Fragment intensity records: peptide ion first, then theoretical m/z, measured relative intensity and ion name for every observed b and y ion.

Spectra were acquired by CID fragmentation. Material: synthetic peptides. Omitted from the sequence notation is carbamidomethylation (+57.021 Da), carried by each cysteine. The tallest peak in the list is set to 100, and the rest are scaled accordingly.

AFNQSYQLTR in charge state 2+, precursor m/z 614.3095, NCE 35
(175.1190 2.0%) "y1"
(219.1128 6.0%) "b2"
(276.1666 36.0%) "y2"
(333.1557 10.0%) "b3"
(389.2507 37.0%) "y3"
(448.2352 1.0%) "y7(2+)"
(461.2143 17.0%) "b4"
(505.2567 100.0%) "y8(2+)"
(517.3093 45.0%) "y4"
(548.2463 23.0%) "b5"
(578.7909 9.0%) "y9(2+)"
(680.3726 49.0%) "y5"
(711.3097 18.0%) "b6"
(767.4046 89.0%) "y6"
(839.3682 16.0%) "b7"
(895.4632 31.0%) "y7"
(952.4523 23.0%) "b8"
(1009.5061 41.0%) "y8"
(1053.5000 19.0%) "b9"

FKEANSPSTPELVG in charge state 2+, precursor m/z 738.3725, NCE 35
(276.1707 7.6%) "b2"
(288.1918 3.0%) "y3"
(405.2133 3.0%) "b3"
(417.2344 1.5%) "y4"
(476.2504 6.1%) "b4"
(514.2871 48.5%) "y5"
(530.2589 13.6%) "b10(2+)"
(590.2933 13.6%) "b5"
(594.7802 3.0%) "b11(2+)"
(615.3348 10.6%) "y6"
(651.3223 39.4%) "b12(2+)"
(664.8383 3.0%) "y13(2+)"
(677.3253 68.2%) "b6"
(700.8564 100.0%) "b13(2+)"
(702.3668 7.6%) "y7"
(774.3781 3.0%) "b7"
(799.4196 48.5%) "y8"
(861.4101 7.6%) "b8"
(886.4517 16.7%) "y9"
(962.4578 57.6%) "b9"
(1000.4946 6.1%) "y10"
(1071.5317 3.0%) "y11"
(1188.5531 10.6%) "b11"
(1200.5742 10.6%) "y12"
(1301.6372 12.1%) "b12"

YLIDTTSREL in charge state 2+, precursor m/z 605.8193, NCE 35
(261.1445 3.0%) "y2"
(277.1547 65.0%) "b2"
(390.2387 15.0%) "b3"
(417.2456 10.0%) "y3"
(467.7456 10.0%) "y8(2+)"
(475.7507 6.0%) "b8(2+)"
(504.2776 23.0%) "y4"
(505.2657 20.0%) "b4"
(524.2877 2.0%) "y9(2+)"
(540.2720 74.0%) "b9(2+)"
(706.3730 31.0%) "y6"
(707.3610 13.0%) "b6"
(794.3931 3.0%) "b7"
(821.4000 82.0%) "y7"
(934.4840 100.0%) "y8"
(950.4942 22.0%) "b8"
(1047.5681 3.0%) "y9"
(1079.5367 10.0%) "b9"

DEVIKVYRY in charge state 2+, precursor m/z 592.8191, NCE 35
(245.0768 56.0%) "b2"
(338.1823 6.0%) "y2"
(344.1452 53.0%) "b3"
(364.7081 13.0%) "y5(2+)"
(421.2502 12.0%) "y6(2+)"
(457.2293 11.0%) "b4"
(470.7844 41.0%) "y7(2+)"
(501.2456 40.0%) "y3"
(502.2822 37.0%) "b8(2+)"
(535.3057 53.0%) "y8(2+)"
(600.3140 66.0%) "y4"
(684.3926 12.0%) "b6"
(728.4090 100.0%) "y5"
(841.4930 55.0%) "y6"
(847.4560 2.0%) "b7"
(940.5615 8.0%) "y7"

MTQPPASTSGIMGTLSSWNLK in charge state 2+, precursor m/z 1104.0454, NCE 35
(626.2966 1.0%) "b6"
(647.3511 2.0%) "y5"
(713.3287 1.0%) "b7"
(734.3832 5.0%) "y6"
(814.3763 1.0%) "b8"
(847.4672 2.0%) "y7"
(901.4084 1.0%) "b9"
(923.9720 100.0%) "y18(2+)"
(948.5149 1.0%) "y8"
(988.0013 5.0%) "y19(2+)"
(1005.5364 8.0%) "y9"
(1071.5139 5.0%) "b11"
(1136.5769 9.0%) "y10"
(1202.5544 3.0%) "b12"
(1249.6609 2.0%) "y11"
(1306.6824 3.0%) "y12"
(1360.6235 1.0%) "b14"
(1393.7144 5.0%) "y13"
(1473.7076 2.0%) "b15"
(1494.7621 5.0%) "y14"
(1581.7941 6.0%) "y15"
(1749.8840 3.0%) "y17"
(1846.9368 10.0%) "y18"

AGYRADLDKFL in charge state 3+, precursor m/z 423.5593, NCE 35
(129.0659 8.0%) "b2"
(224.6188 2.0%) "b4(2+)"
(260.1373 2.0%) "b5(2+)"
(261.6497 1.0%) "y4(2+)"
(279.1703 5.0%) "y2"
(292.1292 1.0%) "b3"
(317.6508 23.0%) "b6(2+)"
(374.1928 9.0%) "b7(2+)"
(375.7053 2.0%) "y6(2+)"
(407.2653 8.0%) "y3"
(411.2238 8.0%) "y7(2+)"
(431.7063 1.0%) "b8(2+)"
(448.2303 3.0%) "b4"
(489.2744 13.0%) "y8(2+)"
(495.7538 4.0%) "b9(2+)"
(519.2674 3.0%) "b5"
(522.2922 28.0%) "y4"
(569.2880 17.0%) "b10(2+)"
(570.8060 100.0%) "y9(2+)"
(599.3168 87.0%) "y10(2+)"
(634.2944 10.0%) "b6"
(635.3763 18.0%) "y5"
(747.3784 1.0%) "b7"
(750.4033 2.0%) "y6"
(862.4053 3.0%) "b8"